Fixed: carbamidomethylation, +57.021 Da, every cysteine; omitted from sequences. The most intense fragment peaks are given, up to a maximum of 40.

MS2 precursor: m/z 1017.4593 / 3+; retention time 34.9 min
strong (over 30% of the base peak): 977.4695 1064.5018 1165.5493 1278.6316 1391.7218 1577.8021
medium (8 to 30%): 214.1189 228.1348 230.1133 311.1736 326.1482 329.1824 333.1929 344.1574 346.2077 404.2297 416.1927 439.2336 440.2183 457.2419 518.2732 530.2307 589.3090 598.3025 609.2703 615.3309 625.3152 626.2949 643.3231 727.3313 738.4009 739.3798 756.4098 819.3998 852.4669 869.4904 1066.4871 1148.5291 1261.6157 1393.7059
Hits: {"VNFDNSMLSEEHLLSVCANYTYNSDK": 0.60, "none of these": 0.40}
Neutral mass: 3049.356 Da
Assignments: y6 at 727.3313; b2 at 214.1189; b3-17 at 344.1574; a3 at 333.1929
Looks chimeric with: INTQWLLTSGTTEANAWK/2 at m/z 1017.52, with b2 at 228.1348; b3 at 329.1824; y3 at 404.2297; b4 at 457.2419; y4 at 518.2732; y5 at 589.3090; b5 at 643.3231; y7 at 819.3998; b7 at 869.4904; y9 at 977.4695; y10 at 1064.5018; y11 at 1165.5493; y12 at 1278.6316; y13 at 1391.7218; y14 at 1577.8021

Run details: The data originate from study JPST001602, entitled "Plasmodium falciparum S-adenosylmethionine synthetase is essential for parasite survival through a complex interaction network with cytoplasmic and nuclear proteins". Recorded for this sample: organism: Plasmodium falciparum; strain: NF54; extract: streptavidin pull-down of biotinylated proteins; method: nanoLC-MS/MS Orbitrap Exploris 480 DDA positive mode. Peptides were generated by digestion with trypsin. The technique used to fragment the peptides was HCD.